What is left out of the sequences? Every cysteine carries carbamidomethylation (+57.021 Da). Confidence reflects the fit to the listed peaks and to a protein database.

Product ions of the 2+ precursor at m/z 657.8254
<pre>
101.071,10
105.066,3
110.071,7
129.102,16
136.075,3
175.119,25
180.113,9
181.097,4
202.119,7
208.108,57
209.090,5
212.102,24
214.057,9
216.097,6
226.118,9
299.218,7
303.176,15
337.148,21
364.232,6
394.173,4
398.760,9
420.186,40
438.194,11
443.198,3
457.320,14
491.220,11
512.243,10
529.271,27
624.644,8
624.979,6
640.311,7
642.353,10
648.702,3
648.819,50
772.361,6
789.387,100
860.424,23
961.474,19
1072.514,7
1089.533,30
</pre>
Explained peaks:
175.12	y1 +R
303.18	y3 +GA
529.27	y5 +PE
789.39	y7 +PY
860.42	y8 +A
961.47	y9 +T
1089.53	y10 +Q
226.12	b2 +QP
512.24	y5-NH3
772.36	y7-NH3
208.11	b2-H2O
209.09	b2-NH3
337.15	b3-NH3
438.19	b4-NH3
101.07	a1
648.82	precursor-H2O²⁺
136.08	Y immonium
Candidates, best first:
  QPQTAPYPEGAR, probability 99%
Modifications: none; Chemical formula: C57H87N17O19; Precursor mass error: -0.1 ppm; Bonds covered: 7 of 11; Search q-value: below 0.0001; Precursor neutral mass: 1313.636 Da; Residues whose order the peaks leave open: Q1-P2, P6-Y7, P8-E9, G10-A11

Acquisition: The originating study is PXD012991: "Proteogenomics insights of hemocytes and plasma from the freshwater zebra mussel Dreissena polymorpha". The sample comes from Dreissena polymorpha. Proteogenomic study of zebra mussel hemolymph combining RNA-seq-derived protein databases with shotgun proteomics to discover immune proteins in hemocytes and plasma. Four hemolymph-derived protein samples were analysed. The peptides result from digestion with trypsin. Acquired on Q Exactive.